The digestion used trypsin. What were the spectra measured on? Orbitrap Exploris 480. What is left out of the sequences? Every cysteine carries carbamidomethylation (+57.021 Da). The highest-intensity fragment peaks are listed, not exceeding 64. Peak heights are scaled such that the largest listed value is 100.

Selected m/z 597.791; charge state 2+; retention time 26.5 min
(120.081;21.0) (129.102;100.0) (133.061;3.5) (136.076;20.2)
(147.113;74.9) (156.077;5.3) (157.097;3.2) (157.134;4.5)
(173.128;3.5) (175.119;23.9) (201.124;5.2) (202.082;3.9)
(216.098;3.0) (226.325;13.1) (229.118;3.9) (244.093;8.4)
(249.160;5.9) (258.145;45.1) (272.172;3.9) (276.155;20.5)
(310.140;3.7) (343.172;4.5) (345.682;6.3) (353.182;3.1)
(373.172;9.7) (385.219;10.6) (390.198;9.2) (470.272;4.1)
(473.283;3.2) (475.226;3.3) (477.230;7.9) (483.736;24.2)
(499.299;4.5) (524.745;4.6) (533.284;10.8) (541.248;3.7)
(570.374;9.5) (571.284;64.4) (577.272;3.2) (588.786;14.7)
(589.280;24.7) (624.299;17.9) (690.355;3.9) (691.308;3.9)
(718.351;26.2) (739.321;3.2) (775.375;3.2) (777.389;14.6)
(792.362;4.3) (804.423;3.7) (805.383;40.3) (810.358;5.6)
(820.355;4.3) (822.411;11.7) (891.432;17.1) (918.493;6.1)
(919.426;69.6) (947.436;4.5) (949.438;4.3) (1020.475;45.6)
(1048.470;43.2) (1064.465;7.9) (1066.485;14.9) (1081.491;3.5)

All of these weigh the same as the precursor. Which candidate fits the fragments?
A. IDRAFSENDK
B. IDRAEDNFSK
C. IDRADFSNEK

Answer: C

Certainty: 99%
Assigned peaks: 120.081 [imm. F], 129.102 [y1-H2O], 147.113 [y1], 201.124 [a2], 202.082 [internal-SN], 216.098 [internal-NE-CO], 229.118 [b2], 244.093 [internal-NE], 258.145 [y2-H2O], 276.155 [y2], 343.172 [internal-DRA], 373.172 [y3-NH3], 385.219 [b3], 390.198 [y3], 475.226 [y8-NH3 2+], 477.230 [y4], 483.736 [y8 2+], 541.248 [y9 2+], 571.284 [b5], 588.786 [precursor-H2O 2+], 589.280 [precursor-NH3 2+], 624.299 [y5], 690.355 [a6], 718.351 [b6], 739.321 [y6], 777.389 [a7], 805.383 [b7], 810.358 [y7], 891.432 [a8], 919.426 [b8], 949.438 [y8-NH3], 1020.475 [a9], 1048.470 [b9], 1064.465 [y9-NH3], 1081.491 [y9]